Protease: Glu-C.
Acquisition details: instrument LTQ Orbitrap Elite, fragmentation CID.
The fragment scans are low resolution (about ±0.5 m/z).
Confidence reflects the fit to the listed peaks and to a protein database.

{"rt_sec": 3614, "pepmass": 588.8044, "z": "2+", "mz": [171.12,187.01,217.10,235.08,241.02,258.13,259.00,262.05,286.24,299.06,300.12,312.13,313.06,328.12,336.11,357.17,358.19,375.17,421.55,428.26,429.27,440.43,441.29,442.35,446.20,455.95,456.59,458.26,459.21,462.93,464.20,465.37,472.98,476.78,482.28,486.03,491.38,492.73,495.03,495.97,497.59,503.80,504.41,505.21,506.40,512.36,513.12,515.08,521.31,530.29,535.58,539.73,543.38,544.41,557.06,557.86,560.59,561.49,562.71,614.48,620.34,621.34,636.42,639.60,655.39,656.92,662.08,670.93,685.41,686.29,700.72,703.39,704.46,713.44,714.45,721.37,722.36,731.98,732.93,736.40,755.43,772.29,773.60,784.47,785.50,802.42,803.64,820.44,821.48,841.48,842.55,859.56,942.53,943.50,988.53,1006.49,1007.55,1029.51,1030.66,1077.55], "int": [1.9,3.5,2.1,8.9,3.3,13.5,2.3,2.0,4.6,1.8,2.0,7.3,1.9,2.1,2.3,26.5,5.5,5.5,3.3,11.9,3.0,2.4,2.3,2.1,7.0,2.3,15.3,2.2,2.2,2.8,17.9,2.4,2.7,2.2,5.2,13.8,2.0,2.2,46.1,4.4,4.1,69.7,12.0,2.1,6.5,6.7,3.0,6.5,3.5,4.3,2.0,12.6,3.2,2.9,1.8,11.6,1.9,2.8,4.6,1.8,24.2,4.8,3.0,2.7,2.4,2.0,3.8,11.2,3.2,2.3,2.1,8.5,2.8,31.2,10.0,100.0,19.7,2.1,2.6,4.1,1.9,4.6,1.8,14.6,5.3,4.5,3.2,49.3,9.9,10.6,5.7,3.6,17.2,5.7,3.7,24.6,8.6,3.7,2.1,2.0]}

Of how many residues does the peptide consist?
Number of residues: 11.

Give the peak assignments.
y2 +SE at 235.08, y3 +T at 336.11, y5 +AG at 464.20, y6 +R at 620.34, y7 +T at 721.37, y8 +V at 820.44, y9 +W at 1006.49, y9^2+ at 503.80, y10 +A at 1077.55, b2 +VA at 171.12, b3 +W at 357.17, b6 +VTR at 713.44, b7 +A at 784.47, b8 +G at 841.48, b9 +T at 942.53, b10 +S at 1029.51, y2-18 at 217.10, y4-18 at 375.17, y5-18 at 446.20, y7-18 at 703.39, y8-18 at 802.42, y9-18 at 988.53, y9-18^2+ at 495.03, a4 at 428.26, a6 at 685.41, b3 isotope at 358.19, y5 isotope at 465.37, y6 isotope at 621.34, y7-18 isotope at 704.46, b6 isotope at 714.45, y7 isotope at 722.36, b7 isotope at 785.50, y8 isotope at 821.48, b8 isotope at 842.55, b9 isotope at 943.50, y9 isotope at 1007.55, b10 isotope at 1030.66

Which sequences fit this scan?
VAWVTRAGTSE (almost certain)

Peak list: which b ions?
b2, b3, b6, b7, b8, b9 and b10.

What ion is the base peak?
You are looking at y7 at m/z 721.37, which corresponds to the last 7 residues (TRAGTSE), charge 1+.

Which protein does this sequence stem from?
Putative proline--tRNA ligase C19C7.06 (prs1, O60155), residues 292 to 302.